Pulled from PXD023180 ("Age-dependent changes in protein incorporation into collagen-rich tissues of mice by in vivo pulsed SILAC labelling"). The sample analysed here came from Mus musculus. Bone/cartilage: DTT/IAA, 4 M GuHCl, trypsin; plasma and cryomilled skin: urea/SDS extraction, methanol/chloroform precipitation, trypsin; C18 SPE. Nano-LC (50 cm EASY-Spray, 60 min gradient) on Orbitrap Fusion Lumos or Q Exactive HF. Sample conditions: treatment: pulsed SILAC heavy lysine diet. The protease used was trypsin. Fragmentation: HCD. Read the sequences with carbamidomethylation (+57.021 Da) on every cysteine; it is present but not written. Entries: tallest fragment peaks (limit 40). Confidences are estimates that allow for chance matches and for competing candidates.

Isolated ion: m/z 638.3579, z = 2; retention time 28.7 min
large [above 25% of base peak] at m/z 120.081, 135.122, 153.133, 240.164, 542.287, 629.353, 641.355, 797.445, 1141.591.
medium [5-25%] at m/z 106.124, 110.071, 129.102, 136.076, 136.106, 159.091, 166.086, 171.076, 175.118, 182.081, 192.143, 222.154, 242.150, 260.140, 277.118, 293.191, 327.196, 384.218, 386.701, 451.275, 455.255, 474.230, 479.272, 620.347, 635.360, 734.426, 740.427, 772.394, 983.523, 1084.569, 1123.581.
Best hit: K(+6.02)GTWGVVSAGSSK(+6.02)
Reliability: 99%
Other possibilities: -
Elemental formula: C43[13C]12H90N16O18 | Calculated monoisotopic mass: 1274.7022 Da | Precursor mass error: -0.7 ppm | Backbone bonds with an ion: 12 of 12 | Precursor neutral mass: 1274.701 Da | Residues whose order the peaks leave open: none
Peak identities:
135.122  y1-H2O
136.106  y1-NH3
153.133  y1
159.091  immonium W
175.118  b2-NH3
192.143  b2
222.154  y2-H2O
240.164  y2
293.191  b3
327.196  y3
384.218  y4
451.275  a4
455.255  y5
479.272  b4
542.287  y6
629.353  p-H2O++
635.360  b6
641.355  y7
734.426  b7
740.427  y8
797.445  y9
983.523  y10
1084.569  y11
1123.581  b12
1141.591  y12